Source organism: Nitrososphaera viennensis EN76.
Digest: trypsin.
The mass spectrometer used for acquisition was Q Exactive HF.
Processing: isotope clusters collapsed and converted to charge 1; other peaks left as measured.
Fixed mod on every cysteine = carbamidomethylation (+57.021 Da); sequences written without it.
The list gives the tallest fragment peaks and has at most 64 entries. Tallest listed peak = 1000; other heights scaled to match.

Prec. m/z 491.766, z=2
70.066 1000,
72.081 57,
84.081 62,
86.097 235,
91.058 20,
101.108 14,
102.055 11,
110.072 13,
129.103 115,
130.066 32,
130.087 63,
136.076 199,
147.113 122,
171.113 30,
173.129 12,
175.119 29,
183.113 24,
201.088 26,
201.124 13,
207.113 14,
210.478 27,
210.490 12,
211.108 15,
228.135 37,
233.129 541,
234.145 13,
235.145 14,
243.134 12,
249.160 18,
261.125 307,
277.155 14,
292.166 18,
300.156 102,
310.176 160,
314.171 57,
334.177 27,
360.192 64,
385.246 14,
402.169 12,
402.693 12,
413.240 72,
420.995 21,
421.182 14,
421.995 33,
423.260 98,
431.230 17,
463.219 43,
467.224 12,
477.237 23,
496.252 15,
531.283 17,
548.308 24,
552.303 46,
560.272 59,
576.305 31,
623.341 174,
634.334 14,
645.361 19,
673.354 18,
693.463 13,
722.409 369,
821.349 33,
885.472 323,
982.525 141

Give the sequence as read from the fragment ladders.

With m/z 491.766 and charge 2+, the precursor has a neutral mass of 981.517 Da.

The y series is read from the C-terminus and starts from water plus a proton (19.018):
y1 147.113: +128.095 = K
y2 310.176: +163.063 = Y
y3 423.260: +113.084 = L/I
y4 552.303: +129.043 = E
y5 623.341: +71.038 = A
y6 722.409: +99.068 = V
y7 885.472: +163.063 = Y
From the final y ion to the full peptide (MH+): 97.05 = P

The b-ion series, read from the N-terminus, with a start of 1.007 (one proton):
b2 261.125: +260.118 = maybe L/I + M(+15.99), or P + Y; order not shown
b3 360.192: +99.067 = V
b4 431.230: +71.038 = A
b5 560.272: +129.042 = E
b6 673.354: +113.082 = L/I
Last b -> MH+ - H2O (whole peptide): 291.16 = maybe K + Y; order not shown

Matched peptide: PYVAELYK. Calculated mass: 981.517 Da. The steps do not tell L from I, so the letters chosen there are not shown by the ladders.

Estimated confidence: firm, 99%
Fragment ions: [(70.066, "imm(P)"), (72.081, "imm(V)"), (84.081, "imm(K-17)"), (86.097, "imm(L/I)"), (101.108, "imm(K)"), (102.055, "imm(E)"), (129.103, "y1-18"), (130.087, "y1-17"), (136.076, "imm(Y)"), (147.113, "y1"), (171.113, "VA internal"), (201.088, "AE internal"), (233.129, "a2"), (243.134, "EL internal"), (249.160, "LY-28 internal"), (261.125, "b2"), (277.155, "LY internal"), (292.166, "y2-18"), (300.156, "VAE internal"), (310.176, "y2"), (314.171, "AEL internal"), (334.177, "YVA internal"), (360.192, "b3"), (413.240, "VAEL internal"), (423.260, "y3"), (431.230, "b4"), (463.219, "YVAE internal"), (477.237, "AELY internal"), (552.303, "y4"), (560.272, "b5"), (623.341, "y5"), (645.361, "a6"), (673.354, "b6"), (722.409, "y6"), (885.472, "y7"), (982.525, "p")]